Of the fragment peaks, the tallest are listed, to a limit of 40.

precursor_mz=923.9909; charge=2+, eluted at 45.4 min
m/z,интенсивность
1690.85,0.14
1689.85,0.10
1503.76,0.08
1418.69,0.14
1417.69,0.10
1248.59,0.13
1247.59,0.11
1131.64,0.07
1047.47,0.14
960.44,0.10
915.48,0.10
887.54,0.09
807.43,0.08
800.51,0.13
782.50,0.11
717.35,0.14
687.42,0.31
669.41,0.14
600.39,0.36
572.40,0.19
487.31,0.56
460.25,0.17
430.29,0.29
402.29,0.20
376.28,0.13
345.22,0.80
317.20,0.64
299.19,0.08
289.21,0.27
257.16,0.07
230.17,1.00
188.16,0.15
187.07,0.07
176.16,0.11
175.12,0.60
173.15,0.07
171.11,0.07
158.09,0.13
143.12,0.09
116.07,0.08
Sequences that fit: {"[TMT6plex]-SLGLSLSGGEQEDAVR": "99%"}
Modified residues: a TMT 6/10/11-plex tag on the N-terminus
Precursor mass error: +2.0 ppm
Explained intensity: 87%
Backbone bonds with an ion: 11 of 15
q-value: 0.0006
Organism: Mus musculus
Precursor neutral mass: 1845.967 Da
Order not shown by the fragments: G8-E10, Q11-E12, A14-V15
Peak identities: [(143.12, "LG-CO internal"), (158.09, "y1-NH3"), (171.11, "LG internal"), (175.12, "y1"), (187.07, "GE internal"), (230.17, "cleaved tag"), (257.16, "y2-NH3"), (289.21, "a1"), (317.20, "b1"), (345.22, "y3"), (402.29, "a2"), (430.29, "b2"), (460.25, "y4"), (487.31, "b3"), (572.40, "a4"), (600.39, "b4"), (669.41, "b5-H2O"), (687.42, "b5"), (717.35, "y6"), (782.50, "b6-H2O"), (800.51, "b6"), (887.54, "b7"), (915.48, "precursor-NH3++"), (960.44, "y9"), (1047.47, "y10"), (1247.59, "y12"), (1248.59, "y12 isotope"), (1417.69, "y14"), (1418.69, "y14 isotope")]

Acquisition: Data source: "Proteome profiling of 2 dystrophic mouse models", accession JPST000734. The sample analysed here came from Mus musculus. Recorded for this sample: strain: C57BL/6 background; material: tibialis anterior muscle; health: mixed: healthy and Duchenne muscular dystrophy models; multiplexed genotypes: wild type, mdx, mdx52 (3 mice each); fraction: IEF fraction 27. Enzymatic digestion was performed using trypsin. Instrument and fragmentation method: Q Exactive, HCD.